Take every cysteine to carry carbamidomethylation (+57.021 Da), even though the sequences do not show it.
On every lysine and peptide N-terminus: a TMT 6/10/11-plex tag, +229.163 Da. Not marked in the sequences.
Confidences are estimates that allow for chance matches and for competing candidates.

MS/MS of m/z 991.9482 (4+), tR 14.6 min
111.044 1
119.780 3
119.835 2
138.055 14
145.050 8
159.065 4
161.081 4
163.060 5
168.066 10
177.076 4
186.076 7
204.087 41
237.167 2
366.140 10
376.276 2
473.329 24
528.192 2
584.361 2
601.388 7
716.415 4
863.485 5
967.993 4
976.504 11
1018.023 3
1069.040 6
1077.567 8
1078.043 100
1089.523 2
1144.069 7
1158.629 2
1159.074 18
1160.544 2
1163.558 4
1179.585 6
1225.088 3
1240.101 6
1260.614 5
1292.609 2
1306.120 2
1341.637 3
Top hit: AQNCTGVEFDQPK with an N-glycan of about 2013 Da, composition not settled (probable)
Measured neutral mass: 3963.764 Da
Interpreted peaks: 138.055: HexNAc fragment oxonium, 168.066: HexNAc-2H2O oxonium, 186.076: HexNAc-H2O oxonium, 204.087: HexNAc oxonium, 237.167: y2++, 366.140: HexHexNAc oxonium, 376.276: y1, 473.329: y2, 528.192: Hex2HexNAc oxonium, 584.361: y3-NH3, 601.388: y3, 716.415: y4, 863.485: y5, 976.504: Y0++, 1078.043: Y1++, 1089.523: b8, 1179.585: Y2++, 1260.614: Y3++, 1341.637: Y4++

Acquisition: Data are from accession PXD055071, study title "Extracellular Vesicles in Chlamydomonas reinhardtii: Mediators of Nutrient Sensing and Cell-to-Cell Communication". Sampled organism(s): Chlamydomonas reinhardtii. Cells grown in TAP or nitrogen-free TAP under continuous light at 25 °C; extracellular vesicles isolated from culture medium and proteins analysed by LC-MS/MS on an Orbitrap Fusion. Proteins were proteolysed with trypsin. Instrument = Orbitrap Fusion; fragmentation = HCD.